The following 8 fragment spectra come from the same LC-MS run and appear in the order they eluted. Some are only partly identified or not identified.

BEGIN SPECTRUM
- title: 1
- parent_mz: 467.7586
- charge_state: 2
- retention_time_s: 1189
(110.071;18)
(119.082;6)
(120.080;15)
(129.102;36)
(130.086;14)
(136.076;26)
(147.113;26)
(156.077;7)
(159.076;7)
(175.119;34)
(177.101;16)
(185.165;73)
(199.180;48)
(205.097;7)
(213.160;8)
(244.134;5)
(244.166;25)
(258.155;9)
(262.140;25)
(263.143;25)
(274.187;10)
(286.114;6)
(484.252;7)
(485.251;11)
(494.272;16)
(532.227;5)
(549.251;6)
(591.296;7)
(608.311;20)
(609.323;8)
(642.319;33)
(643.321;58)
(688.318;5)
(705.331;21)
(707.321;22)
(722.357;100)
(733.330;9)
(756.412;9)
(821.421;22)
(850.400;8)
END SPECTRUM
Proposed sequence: LVNNGYVR
Estimated probability: 0.99
Lower-ranked matches: none
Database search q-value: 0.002 | Specificity: one end was not made by the enzyme
Ions assigned:
mz,ion
136.076,immonium Y
175.119,y1
185.165,a2
213.160,b2
274.187,y2
286.114,int NNG
494.272,y4
608.311,y5
643.321,b6-H2O
705.331,y6-NH3
722.357,y6
821.421,y7

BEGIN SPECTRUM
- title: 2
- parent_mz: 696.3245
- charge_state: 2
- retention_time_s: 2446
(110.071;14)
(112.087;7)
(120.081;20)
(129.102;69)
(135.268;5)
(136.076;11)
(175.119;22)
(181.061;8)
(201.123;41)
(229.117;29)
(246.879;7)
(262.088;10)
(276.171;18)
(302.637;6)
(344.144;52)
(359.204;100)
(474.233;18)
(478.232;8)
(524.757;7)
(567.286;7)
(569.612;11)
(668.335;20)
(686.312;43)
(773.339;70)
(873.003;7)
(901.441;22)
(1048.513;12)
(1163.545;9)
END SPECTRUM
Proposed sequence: DLDFKSPDDPSR
Estimated probability: 0.99
Lower-ranked matches: none
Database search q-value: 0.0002 | Specificity: one end was not made by the enzyme
Ions assigned:
mz,ion
112.087,immonium R-NH3
120.081,immonium F
175.119,y1
201.123,a2
229.117,b2
276.171,int FK
344.144,b3
359.204,y3
474.233,y4
478.232,int DFKS
524.757,y9++
686.312,y6
773.339,y7
901.441,y8
1048.513,y9
1163.545,y10

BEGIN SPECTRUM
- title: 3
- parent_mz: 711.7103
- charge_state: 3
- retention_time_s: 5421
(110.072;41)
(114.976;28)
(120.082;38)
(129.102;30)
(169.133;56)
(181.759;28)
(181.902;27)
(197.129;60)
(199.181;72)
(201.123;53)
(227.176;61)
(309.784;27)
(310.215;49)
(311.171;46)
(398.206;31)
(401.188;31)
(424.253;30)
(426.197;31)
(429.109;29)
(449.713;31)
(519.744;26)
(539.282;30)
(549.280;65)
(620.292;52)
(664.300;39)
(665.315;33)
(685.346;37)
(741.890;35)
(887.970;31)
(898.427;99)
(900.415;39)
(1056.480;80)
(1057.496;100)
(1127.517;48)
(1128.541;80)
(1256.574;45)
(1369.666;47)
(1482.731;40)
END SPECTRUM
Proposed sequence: IDGGPVILLQAGTPHN[Deamidated]LTC[Carbamidomethyl]R
Estimated probability: 0.90
Lower-ranked matches: none
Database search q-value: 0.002
Ions assigned:
mz,ion
110.072,immonium H
201.123,a2
311.171,int GGPV
401.188,y6++
449.713,y7++
519.744,y9-H2O++
539.282,b6
549.280,y4
664.300,y5
898.427,y7
1056.480,y9
1127.517,y10

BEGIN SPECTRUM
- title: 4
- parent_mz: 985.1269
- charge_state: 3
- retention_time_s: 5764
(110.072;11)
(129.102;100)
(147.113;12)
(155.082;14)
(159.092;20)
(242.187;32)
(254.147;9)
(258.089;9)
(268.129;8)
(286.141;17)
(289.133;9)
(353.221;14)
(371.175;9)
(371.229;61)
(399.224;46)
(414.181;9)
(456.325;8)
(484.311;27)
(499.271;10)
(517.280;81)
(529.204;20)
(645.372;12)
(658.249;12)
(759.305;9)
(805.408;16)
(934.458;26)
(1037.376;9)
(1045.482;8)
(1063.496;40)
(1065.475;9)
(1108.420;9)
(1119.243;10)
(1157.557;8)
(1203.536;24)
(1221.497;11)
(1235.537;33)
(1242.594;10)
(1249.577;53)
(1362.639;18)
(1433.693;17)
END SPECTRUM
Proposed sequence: LKELP[Oxidation]GVC[Carbamidomethyl]N[Deamidated]ETMMALWEEC[Carbamidomethyl]KPC[Carbamidomethyl]LK
Estimated probability: 0.60
Lower-ranked matches: LKELPGVC[Carbamidomethyl]N[Deamidated]ETMM[Oxidation]ALWEEC[Carbamidomethyl]KPC[Carbamidomethyl]LK (0.20); LKELPGVC[Carbamidomethyl]N[Deamidated]ETM[Oxidation]MALWEEC[Carbamidomethyl]KPC[Carbamidomethyl]LK (0.15)
Too few site-determining ions to place the modification firmly.
Ions assigned for the leading candidate:
mz,ion
129.102,y1-H2O
147.113,y1
159.092,immonium W
242.187,b2
258.089,int PC[Carbamidomethyl]
289.133,int C[Carbamidomethyl]K
353.221,b3-H2O
371.175,int PC[Carbamidomethyl]L
371.229,b3
484.311,b4
499.271,y4-H2O
517.280,y4
645.372,y5
805.408,y6
934.458,y7
1045.482,y8-H2O
1063.496,y8
1157.557,b10
1235.537,y20++
1249.577,y9
1362.639,y10
1433.693,y11

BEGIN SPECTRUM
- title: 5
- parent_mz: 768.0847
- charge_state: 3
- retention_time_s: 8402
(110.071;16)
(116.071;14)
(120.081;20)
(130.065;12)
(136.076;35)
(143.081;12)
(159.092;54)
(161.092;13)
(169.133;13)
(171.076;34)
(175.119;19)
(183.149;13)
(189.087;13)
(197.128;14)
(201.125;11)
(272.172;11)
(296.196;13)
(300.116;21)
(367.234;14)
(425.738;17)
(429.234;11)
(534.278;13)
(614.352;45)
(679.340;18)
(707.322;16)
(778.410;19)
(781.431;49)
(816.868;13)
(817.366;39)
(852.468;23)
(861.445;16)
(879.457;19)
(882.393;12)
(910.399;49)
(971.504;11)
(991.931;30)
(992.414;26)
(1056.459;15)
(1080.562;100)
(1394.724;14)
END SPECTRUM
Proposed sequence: VN[Deamidated]ITPVVALWQPMAPNQGLPR
Estimated probability: 0.85
Lower-ranked matches: none
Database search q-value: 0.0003
Ions assigned:
mz,ion
159.092,immonium W
175.119,y1
272.172,y2
296.196,int PVV
367.234,int PVVA
429.234,b4
781.431,y7
852.468,y8
1080.562,y10

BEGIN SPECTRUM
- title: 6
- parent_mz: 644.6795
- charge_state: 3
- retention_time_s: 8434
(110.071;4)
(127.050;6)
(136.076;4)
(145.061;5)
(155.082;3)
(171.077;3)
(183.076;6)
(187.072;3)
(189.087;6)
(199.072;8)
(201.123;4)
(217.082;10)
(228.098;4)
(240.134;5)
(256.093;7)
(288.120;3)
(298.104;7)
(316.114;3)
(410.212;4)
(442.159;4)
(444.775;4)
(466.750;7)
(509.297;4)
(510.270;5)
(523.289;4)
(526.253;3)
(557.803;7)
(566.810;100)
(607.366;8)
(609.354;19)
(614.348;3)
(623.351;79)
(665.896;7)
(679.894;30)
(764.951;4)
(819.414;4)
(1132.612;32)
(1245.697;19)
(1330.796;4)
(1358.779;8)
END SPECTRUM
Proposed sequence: LVKC[Carbamidomethyl]EGISLLAQNTSWL
Estimated probability: 0.50
Lower-ranked matches: none
Ions assigned:
mz,ion
819.414,y7
1132.612,y10
1245.697,y11

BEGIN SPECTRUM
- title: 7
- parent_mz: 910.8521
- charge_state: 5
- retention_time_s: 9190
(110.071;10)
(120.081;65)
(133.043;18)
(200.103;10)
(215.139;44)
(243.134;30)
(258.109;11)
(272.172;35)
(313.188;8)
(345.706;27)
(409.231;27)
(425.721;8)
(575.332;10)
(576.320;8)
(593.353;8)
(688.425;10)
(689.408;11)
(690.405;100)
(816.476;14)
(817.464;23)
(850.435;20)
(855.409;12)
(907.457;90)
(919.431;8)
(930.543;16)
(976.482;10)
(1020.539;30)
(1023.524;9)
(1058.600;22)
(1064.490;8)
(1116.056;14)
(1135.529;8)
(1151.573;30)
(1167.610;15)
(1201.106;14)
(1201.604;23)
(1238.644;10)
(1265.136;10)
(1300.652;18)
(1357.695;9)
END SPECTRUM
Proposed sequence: LEPVHLQLQC[Carbamidomethyl]M[Oxidation]SQEQLAQVAAN[Deamidated]ATKEFTEAFLGC[Carbamidomethyl]PAIHPR
Estimated probability: 0.70
Lower-ranked matches: none
Ions assigned:
mz,ion
110.071,immonium H
120.081,immonium F
133.043,immonium C(cam)
200.103,int AQ
215.139,a2
243.134,b2
258.109,int QE
272.172,y2
313.188,int QLA
345.706,y6++
409.231,y3
425.721,y7++
575.332,int PVHLQ
576.320,b5
593.353,y5
690.405,y6
817.464,b7
850.435,y7
855.409,b14++
907.457,y8
919.431,b15++
930.543,b8
1020.539,y9
1058.600,b9
1116.056,y20++
1151.573,y21++
1167.610,y10
1201.106,y22++
1201.604,b10-NH3
1238.644,y11
1265.136,y23++
1300.652,y24++

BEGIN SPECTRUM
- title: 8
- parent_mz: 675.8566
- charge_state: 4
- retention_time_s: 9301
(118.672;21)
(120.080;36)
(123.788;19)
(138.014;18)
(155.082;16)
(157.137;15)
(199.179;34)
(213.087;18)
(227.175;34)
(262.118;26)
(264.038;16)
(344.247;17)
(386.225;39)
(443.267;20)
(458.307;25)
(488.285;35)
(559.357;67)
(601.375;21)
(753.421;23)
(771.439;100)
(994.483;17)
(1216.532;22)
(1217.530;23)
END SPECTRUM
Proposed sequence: LLFNLLPGPYSHN[Deamidated]FSLDPDTGLLR
Estimated probability: 0.85
Lower-ranked matches: none
Ions assigned:
mz,ion
120.080,immonium F
155.082,int PG
199.179,a2
213.087,int DP
227.175,b2
262.118,int FN
386.225,y7++
458.307,y4
488.285,b4
559.357,y5
601.375,b5
753.421,y7-H2O
771.439,y7

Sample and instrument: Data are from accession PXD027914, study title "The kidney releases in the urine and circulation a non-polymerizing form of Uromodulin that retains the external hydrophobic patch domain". The biological material was derived from Homo sapiens. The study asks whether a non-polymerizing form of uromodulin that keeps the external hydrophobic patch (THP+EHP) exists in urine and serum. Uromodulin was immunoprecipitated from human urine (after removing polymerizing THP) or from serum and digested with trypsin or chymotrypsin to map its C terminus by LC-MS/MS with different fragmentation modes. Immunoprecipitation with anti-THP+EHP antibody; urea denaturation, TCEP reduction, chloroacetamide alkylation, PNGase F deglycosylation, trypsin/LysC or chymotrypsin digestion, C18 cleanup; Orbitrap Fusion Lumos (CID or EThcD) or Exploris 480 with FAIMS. The sample: material: urine; method: Orbitrap Exploris 480, FAIMS 3 compensation voltages, 180 min gradient. The enzyme used for digestion was trypsin. Fragmentation: HCD.